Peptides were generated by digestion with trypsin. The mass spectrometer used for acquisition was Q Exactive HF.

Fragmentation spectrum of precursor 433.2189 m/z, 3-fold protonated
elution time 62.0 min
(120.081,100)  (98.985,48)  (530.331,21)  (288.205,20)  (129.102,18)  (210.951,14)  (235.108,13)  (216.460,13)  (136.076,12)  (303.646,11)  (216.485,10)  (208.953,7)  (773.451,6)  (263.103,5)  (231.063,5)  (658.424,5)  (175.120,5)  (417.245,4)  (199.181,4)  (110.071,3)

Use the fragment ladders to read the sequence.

Neutral mass 1296.635 Da (precursor m/z 433.2189, 3+).

The y series is read from the C-terminus and starts from water plus a proton (19.018):
y1 175.120: +156.102 = R
y2 288.205: +113.085 = L/I
y3 417.245: +129.040 = E
y4 530.331: +113.086 = L/I
y5 658.424: +128.093 = K
y6 773.451: +115.027 = D
Taking the last y ion from MH+ leaves 524.19 = an unresolved gap

What the steps support is [524.19]DKLELR; they leave the rest open. L is written for L/I.

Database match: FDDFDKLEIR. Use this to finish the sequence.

524.19: FDDF, 524.191 by calculation
Total: 1296.635 Da calculated, 1296.635 Da from the precursor.

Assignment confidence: confident, 99%
Ion assignments: y1+ +R 175.120 | y2+ +I 288.205 | y3+ +E 417.245 | y4+ +L 530.331 | y5+ +K 658.424 | y6+ +D 773.451 | b2+ +FD 263.103 | a2+ 235.108 | int(DD) 231.063 | imm(F) 120.081